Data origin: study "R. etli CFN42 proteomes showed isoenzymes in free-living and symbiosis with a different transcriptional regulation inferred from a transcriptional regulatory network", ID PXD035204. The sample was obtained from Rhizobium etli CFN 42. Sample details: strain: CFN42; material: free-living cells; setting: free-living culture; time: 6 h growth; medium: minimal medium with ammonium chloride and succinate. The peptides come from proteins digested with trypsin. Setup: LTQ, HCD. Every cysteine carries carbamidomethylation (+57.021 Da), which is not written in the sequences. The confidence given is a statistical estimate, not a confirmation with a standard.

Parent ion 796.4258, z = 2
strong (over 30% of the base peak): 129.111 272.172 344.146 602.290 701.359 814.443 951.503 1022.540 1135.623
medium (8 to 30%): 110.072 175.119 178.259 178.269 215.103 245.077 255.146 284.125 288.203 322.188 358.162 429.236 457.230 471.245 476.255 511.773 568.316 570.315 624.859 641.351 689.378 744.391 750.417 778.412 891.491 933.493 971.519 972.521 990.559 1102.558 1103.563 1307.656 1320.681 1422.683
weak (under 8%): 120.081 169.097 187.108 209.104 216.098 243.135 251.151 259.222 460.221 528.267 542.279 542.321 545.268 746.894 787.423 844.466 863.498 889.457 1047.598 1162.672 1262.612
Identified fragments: [(175.119, "y_1 +R"), (272.172, "y_2 +P"), (545.268, "y_5 +SGE"), (602.290, "y_6 +G"), (701.359, "y_7 +V"), (814.443, "y_8 +L"), (951.503, "y_9 +H"), (476.255, "y_9^2"), (1022.540, "y_10 +A"), (511.773, "y_10^2"), (1135.623, "y_11 +L"), (568.316, "y_11^2"), (624.859, "y_12^2 +L"), (689.378, "y_13^2 +E"), (746.894, "y_14^2 +D"), (215.103, "b_2 +VD"), (344.146, "b_3 +E"), (457.230, "b_4 +L"), (570.315, "b_5 +L"), (641.351, "b_6 +A"), (778.412, "b_7 +H"), (891.491, "b_8 +L"), (990.559, "b_9 +V"), (1320.681, "b_13"), (255.146, "y_2-NH3"), (933.493, "y_9-H2O"), (187.108, "a_2"), (429.236, "a_4"), (542.321, "a_5"), (750.417, "a_7"), (863.498, "a_8"), (787.423, "p-H2O^2"), (209.104, "internal-AH"), (243.135, "internal-EL"), (245.077, "internal-DE"), (251.151, "internal-HL"), (284.125, "internal-GEP"), (322.188, "internal-LAH"), (358.162, "internal-DEL"), (471.245, "internal-DELL"), (110.072, "immonium H")]
Best hit: VDELLAHLVGSGEPR
Match probability: 99%
Other possibilities: none found
Chemical formula: C69H114N20O23
Theoretical neutral mass: 1590.8366 Da
Precursor mass error: +0.3 ppm
Intensity explained: 80%
Cleavages seen: 12 of 14
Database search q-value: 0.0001
Observed mass: 1590.837 Da
Order taken from the database: S11-E13